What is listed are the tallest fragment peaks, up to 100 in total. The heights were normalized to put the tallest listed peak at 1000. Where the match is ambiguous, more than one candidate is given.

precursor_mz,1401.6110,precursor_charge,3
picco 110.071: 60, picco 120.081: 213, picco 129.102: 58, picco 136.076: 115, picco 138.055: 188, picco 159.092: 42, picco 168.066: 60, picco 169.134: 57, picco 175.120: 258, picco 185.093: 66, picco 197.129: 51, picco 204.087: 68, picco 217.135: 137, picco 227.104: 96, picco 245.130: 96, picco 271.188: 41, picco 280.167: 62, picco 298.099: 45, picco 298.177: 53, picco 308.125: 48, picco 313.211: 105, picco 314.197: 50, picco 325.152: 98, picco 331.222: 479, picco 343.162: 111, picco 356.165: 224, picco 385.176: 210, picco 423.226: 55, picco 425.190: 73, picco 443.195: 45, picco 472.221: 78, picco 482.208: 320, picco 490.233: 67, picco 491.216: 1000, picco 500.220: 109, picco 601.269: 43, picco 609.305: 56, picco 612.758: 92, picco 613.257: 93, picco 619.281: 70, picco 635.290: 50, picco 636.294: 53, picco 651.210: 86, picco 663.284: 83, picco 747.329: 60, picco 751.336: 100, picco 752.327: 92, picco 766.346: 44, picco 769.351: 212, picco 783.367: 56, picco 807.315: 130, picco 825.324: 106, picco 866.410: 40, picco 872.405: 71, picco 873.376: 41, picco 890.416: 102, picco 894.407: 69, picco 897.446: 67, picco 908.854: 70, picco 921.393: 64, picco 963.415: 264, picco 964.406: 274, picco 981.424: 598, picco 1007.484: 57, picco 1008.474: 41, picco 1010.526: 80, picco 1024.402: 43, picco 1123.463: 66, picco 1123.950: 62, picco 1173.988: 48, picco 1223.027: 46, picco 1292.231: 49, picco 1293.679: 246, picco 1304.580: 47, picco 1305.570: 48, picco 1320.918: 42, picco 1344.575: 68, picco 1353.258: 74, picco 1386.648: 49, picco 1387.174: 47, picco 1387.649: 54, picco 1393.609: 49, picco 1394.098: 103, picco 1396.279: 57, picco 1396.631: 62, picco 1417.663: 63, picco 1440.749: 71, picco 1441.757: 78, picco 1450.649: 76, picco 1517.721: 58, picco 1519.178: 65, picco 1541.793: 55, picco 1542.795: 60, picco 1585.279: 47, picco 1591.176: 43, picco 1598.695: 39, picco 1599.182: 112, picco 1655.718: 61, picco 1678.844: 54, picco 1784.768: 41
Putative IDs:
1) FPSGTFEQIC(cam)HLVNEVVSLTEAC(cam)C(cam)AEGADPDC(cam)YDRR	strong
Chemical formula: C176H268N50O62S4
Calculated mass: 4201.8238 Da
Mass error: -3.0 ppm
Share of listed intensity explained: 58%
Bond coverage: 13 of 35
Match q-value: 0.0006
Organism: Zalophus californianus
Order taken from the database: F1-P2, S3-T5, F6-E7, C10-H11, V13-V17, S18-E26, G27-D29, P30-D31, C32-D34
Fragment ions:
175.120  y1
331.222  y2
769.351  y5
385.176  y5++
981.424  y7
491.216  y7++
612.758  y10++
1123.463  y19++
1393.609  y24++
1598.695  y27++
245.130  b2
490.233  b5
766.346  b7
894.407  b8
1007.484  b9
1304.580  b11
1417.663  b12
313.211  y2-H2O
314.197  y2-NH3
751.336  y5-H2O
752.327  y5-NH3
963.415  y7-H2O
964.406  y7-NH3
482.208  y7-H2O++
472.221  b5-H2O
217.135  a2
866.410  a8
185.093  int. PS
298.099  int. C(cam)H
325.152  int. VNE-H2O
343.162  int. VNE
651.210  int. PDC(cam)YD
807.315  int. PDC(cam)YDR
110.071  Imm-H
120.081  Imm-F
136.076  Imm-Y
613.257  y10++ isotope

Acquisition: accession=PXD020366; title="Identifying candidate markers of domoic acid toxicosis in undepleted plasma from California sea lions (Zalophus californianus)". This one is from Zalophus californianus. The sample: material: plasma, undepleted. Enzymatic digestion was performed using trypsin. Note that the instrument was Orbitrap Fusion Lumos.